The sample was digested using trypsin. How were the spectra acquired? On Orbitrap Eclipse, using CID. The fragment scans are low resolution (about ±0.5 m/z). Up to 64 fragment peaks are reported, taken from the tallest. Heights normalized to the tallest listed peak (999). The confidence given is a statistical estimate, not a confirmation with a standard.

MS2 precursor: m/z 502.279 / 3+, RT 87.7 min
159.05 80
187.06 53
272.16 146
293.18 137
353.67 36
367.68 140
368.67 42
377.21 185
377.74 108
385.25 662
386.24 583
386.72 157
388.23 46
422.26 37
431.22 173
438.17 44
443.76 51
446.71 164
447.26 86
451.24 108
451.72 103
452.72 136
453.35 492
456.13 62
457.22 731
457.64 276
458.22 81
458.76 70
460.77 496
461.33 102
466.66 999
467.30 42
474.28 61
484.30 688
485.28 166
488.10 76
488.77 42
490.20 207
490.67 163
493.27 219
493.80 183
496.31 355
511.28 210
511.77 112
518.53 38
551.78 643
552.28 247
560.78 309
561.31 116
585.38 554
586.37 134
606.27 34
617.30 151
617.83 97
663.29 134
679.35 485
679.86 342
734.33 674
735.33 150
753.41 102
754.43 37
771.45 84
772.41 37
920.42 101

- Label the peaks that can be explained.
  272.16 is y2 | 385.25 is y3 | 484.30 is y4 | 585.38 is y5 | 293.18 is y5^2 | 771.45 is y6 | 386.72 is y6^2 | 606.27 is b2 | 663.29 is b3 | 734.33 is b4 | 920.42 is b5 | 460.77 is b5^2 | 511.28 is b6^2 | 560.78 is b7^2 | 617.30 is b8^2 | 467.30 is y4-NH3 | 451.72 is b5-H2O^2 | 551.78 is b7-H2O^2 | 496.31 is precursor-H2O^3 | 159.05 is imm W | 485.28 is y4 13C | 586.37 is y5 13C | 735.33 is b4 13C | 772.41 is y6 13C

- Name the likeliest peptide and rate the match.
  (tmtpro)-WDGAWTVIPR
Match probability: 0.99
Next best: none found

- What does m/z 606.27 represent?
  For m/z 606.27, the assignment is b2: the first 2 residues (WD), charge 1+.

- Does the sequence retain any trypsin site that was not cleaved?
  No.